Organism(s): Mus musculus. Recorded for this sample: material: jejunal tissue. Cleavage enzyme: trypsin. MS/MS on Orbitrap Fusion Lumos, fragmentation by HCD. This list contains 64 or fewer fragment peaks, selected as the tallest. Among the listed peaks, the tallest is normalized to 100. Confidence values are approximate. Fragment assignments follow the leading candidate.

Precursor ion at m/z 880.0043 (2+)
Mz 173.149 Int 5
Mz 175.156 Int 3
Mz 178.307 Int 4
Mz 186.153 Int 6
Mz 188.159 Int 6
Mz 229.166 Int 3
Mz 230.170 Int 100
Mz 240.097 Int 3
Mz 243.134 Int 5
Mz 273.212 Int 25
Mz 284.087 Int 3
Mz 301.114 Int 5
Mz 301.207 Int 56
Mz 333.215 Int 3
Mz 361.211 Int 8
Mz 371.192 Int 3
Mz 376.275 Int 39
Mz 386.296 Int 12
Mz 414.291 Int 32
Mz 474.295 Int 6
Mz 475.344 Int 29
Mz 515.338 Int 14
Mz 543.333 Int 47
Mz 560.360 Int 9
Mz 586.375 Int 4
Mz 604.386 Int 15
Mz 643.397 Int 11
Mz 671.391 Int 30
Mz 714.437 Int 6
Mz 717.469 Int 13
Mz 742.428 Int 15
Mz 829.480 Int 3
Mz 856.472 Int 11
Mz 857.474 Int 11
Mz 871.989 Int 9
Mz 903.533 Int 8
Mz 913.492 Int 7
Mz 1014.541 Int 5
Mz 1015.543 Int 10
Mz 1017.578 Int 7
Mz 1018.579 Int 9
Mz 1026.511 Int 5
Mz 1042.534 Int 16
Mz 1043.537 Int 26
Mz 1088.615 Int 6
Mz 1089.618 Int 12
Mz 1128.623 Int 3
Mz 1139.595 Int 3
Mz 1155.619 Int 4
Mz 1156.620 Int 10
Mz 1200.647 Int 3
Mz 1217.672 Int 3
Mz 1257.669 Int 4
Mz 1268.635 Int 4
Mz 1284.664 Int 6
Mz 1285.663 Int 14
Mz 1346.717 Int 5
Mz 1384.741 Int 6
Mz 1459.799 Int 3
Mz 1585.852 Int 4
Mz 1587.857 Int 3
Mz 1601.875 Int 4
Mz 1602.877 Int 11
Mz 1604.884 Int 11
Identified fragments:
376.275  y1 +K(+229.16)
475.344  y2 +V
604.386  y3 +E
717.469  y4 +L
903.533  y6 +GE
1017.578  y7 +N
1088.615  y8 +A
301.207  b1 +(+229.16)-A
414.291  b2 +L
543.333  b3 +E
671.391  b4 +Q
742.428  b5 +A
856.472  b6 +N
913.492  b7 +G
1042.534  b8 +E
1155.619  b9 +L
1284.664  b10 +E
586.375  y3-H2O
829.480  y5-NH3
273.212  a1
386.296  a2
515.338  a3
643.397  a4
714.437  a5
1014.541  a8
243.134  LE internal
301.114  NGE internal
371.192  LEQ internal
230.170  whole tag
857.474  b6 13C
1018.579  y7 13C
Candidate sequences:
- (+229.16)-ALEQANGELEVK(+229.16) (confidence 99%)
Formula: C71[13C]8H133N17[15N]2O25 | Theoretical neutral mass: 1757.9929 Da | Mass error: +0.6 ppm | Intensity explained: 72% | Cleavages seen: 11 of 11 | From protein: Keratin, type I cytoskeletal 19 (Krt19, P19001) | Protein positions: 103-114 | Taxon: Mus musculus | Precursor neutral mass: 1757.994 Da | Order not fixed by the main ion series: none